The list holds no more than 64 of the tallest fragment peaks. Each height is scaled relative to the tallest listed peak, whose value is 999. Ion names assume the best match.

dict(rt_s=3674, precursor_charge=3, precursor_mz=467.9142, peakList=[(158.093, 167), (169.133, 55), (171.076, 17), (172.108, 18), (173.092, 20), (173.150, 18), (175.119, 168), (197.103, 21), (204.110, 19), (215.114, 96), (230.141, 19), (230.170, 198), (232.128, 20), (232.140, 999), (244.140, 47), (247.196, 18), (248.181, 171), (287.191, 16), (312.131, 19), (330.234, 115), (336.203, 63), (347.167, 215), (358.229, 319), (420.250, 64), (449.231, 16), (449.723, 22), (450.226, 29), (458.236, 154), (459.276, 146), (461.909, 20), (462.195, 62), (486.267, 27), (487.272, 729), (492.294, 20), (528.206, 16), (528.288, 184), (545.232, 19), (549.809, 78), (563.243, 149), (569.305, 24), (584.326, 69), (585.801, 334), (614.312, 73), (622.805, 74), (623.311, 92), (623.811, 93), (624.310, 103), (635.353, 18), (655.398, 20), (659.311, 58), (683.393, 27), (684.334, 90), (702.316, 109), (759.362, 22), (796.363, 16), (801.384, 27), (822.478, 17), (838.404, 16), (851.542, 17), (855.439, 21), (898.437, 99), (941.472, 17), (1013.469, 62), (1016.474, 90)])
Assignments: y1 at 175.119, y2 at 232.140, y3 at 347.167, y4 at 462.195, y5 at 563.243, y8^2 at 458.236, b1 at 358.229, b2 at 487.272, b3 at 584.326, b4 at 683.393, b5^2 at 420.250, b7^2 at 528.288, b8^2 at 585.801, b9^2 at 614.312, y1-NH3 at 158.093, y2-NH3 at 215.114, y5-H2O at 545.232, y6-NH3 at 702.316, y7-NH3 at 801.384, y8-NH3 at 898.437, y8-H2O^2 at 449.231, y8-NH3^2 at 449.723, a1 at 330.234, a2 at 459.276, a4 at 655.398, p-H2O^3 at 461.909, int. PVRTD at 569.305, int. PVRTDD at 684.334, intact tag at 230.170
First choice: (+229.16)-QEPVRTDDGR, probability 0.99
Theoretical neutral mass: 1400.7211 Da
Share of listed intensity explained: 77%
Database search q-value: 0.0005
Protein's organism: Homo sapiens
Residues the ladder does not order: none

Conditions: Taxonomy: Homo sapiens. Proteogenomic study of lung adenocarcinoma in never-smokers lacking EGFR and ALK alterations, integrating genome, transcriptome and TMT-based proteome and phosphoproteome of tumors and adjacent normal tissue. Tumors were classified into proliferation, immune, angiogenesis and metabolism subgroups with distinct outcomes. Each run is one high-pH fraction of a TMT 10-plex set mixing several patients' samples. The sample: material: lung tissue; clinical group: never-smoker lung adenocarcinoma without EGFR or ALK alteration; extract: tryptic peptides, high-pH reversed-phase fraction, global proteome; fraction: 2. The protein sample was treated with trypsin for digestion. Instrument: Q Exactive; fragmentation: HCD.